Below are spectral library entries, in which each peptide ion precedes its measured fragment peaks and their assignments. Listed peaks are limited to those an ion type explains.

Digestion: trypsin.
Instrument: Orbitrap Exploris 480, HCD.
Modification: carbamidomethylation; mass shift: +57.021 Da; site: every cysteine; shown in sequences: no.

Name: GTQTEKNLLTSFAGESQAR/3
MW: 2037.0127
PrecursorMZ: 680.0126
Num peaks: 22
101.071 10 imm(Q)
120.081 49 imm(F)
131.081 5 a2
159.076 6 b2
175.119 15 y1
207.113 10 int(SF-28)
235.107 11 int(SF)
436.726 6 b8^2
461.246 18 y4
534.788 5 b10-18^2
578.303 8 b11-18^2
590.289 12 y5
647.309 100 y6
718.348 79 y7
759.362 9 b7
865.415 26 y8
872.448 27 b8
952.449 26 y9
985.532 13 b9
1053.496 28 y10
1155.597 7 b11-18
1173.614 5 b11
P(correct): 99%

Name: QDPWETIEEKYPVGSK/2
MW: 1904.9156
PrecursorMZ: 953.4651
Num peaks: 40
129.102 5 y1-18
147.113 5 y1
216.098 3 a2
226.082 4 b2-18
234.144 3 y2
244.093 8 b2
256.145 6 int(PW-28)
284.140 10 int(PW)
291.166 15 y3
324.118 4 b3-17
341.141 3 b3
413.182 13 int(PWE)
487.287 31 y5
510.199 6 b4-17
514.227 4 int(PWET)
638.251 3 b5-18
639.245 4 b5-17
650.352 13 y6
656.268 5 b5
690.361 4 y12^2
740.285 4 b6-17
757.323 4 b6
778.449 9 y7
783.388 3 y13^2
822.918 9 y14-18^2
831.922 100 y14^2
852.388 3 b7-18
870.396 3 b7
907.488 10 y8
944.462 39 precursor-18^2
944.957 92 precursor-17^2
1036.531 22 y9
1149.614 14 y10
1250.663 28 y11
1379.708 14 y12
1401.630 3 b11-18
1402.621 5 b11-17
1419.643 5 b11
1565.789 4 y13
1662.839 7 y14
P(correct): 99%

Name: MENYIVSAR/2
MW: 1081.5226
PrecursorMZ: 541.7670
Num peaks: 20
102.055 20 imm(E)
104.053 84 imm(M)
136.076 14 imm(Y)
175.119 20 y1
233.095 63 a2
244.093 9 int(EN)
250.119 15 int(NY-28)
261.090 45 b2
278.114 8 int(NY)
333.188 24 y3
375.134 27 b3
432.256 59 y4
510.202 9 a4
538.197 10 b4
545.340 67 y5
708.402 38 y6
805.425 9 y7-17
822.445 100 y7
934.467 12 y8-17
951.487 37 y8
P(correct): 99%

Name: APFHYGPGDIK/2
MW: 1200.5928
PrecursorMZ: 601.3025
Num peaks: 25
110.071 23 imm(H)
120.080 11 imm(F)
129.102 55 y1-18
130.086 21 y1-17
136.076 100 imm(Y)
141.102 23 a2
147.113 60 y1
169.097 23 b2
260.197 62 y2
285.135 8 int(FH)
425.228 8 a4
443.724 23 y8^2
453.223 18 b4
517.258 15 y9^2
529.303 9 y5
565.785 34 y10^2
586.321 34 y6
588.293 11 a5
616.289 21 b5
673.310 9 b6
749.382 43 y7
886.440 27 y8
942.410 58 b9
1033.509 22 y9
1055.492 10 b10
P(correct): 99%

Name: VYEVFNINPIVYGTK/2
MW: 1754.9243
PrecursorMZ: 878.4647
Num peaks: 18
120.081 18 imm(F)
129.102 37 y1-18
136.075 55 imm(Y)
147.113 19 y1
235.144 89 a2
263.139 93 b2
305.181 19 y3
392.182 100 b3
468.246 37 y4
491.253 30 b4
567.305 25 y5
777.454 58 y7
869.950 26 precursor-17^2
891.491 74 y8
1004.581 25 y9
1118.619 51 y10
1265.693 65 y11
1364.772 26 y12
P(correct): 90%